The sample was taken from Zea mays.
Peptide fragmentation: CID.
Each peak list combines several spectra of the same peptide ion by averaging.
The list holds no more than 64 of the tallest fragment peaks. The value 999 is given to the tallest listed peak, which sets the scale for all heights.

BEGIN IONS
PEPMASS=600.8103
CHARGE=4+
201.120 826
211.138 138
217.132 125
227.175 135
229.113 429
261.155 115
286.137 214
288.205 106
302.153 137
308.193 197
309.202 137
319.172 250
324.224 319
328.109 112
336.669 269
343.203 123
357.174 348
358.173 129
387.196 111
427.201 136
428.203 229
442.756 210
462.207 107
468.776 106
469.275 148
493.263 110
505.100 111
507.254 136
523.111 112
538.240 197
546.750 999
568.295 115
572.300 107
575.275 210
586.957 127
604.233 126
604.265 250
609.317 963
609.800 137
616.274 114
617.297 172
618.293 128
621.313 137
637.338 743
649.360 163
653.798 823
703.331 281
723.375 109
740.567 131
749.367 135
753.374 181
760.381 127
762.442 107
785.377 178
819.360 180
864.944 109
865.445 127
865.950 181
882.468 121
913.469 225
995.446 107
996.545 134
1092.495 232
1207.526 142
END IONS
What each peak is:
y9(2+) 546.750
y16(3+) 609.317
a2 201.120
y11(2+) 653.798
y5 637.338
b2 229.113
b4 357.174
int(PLL) 324.224
y12(2+) 703.331
y5(2+) 319.172
y10(2+) 604.265
y9 1092.495
y16(2+) 913.469
b3 286.137
b6 575.275
y9-17(2+) 538.240
int(PPL) 308.193
y15(2+) iso2 865.950
y10 1207.526
int(PL) 211.138
y3 427.201
int(LL) 227.175
b4 iso1 358.173
y15(2+) iso1 865.445
b9 882.468
int(DPD) 328.109
int(AAFP) 387.196
y15(2+) 864.944
y8 995.446
Suggested sequence: DLGAAFPPLLVVDPDQDPLHDR
Match probability: 99%
Formula: C108H166N28O34; Theoretical neutral mass: 2399.2121 Da; Share of listed intensity explained: 65%; Cleavages seen: 13 of 21; Residues the ladder does not order: D1-L2, A5-F6, P8-L9, D15-D17, P18-L19, H20-R22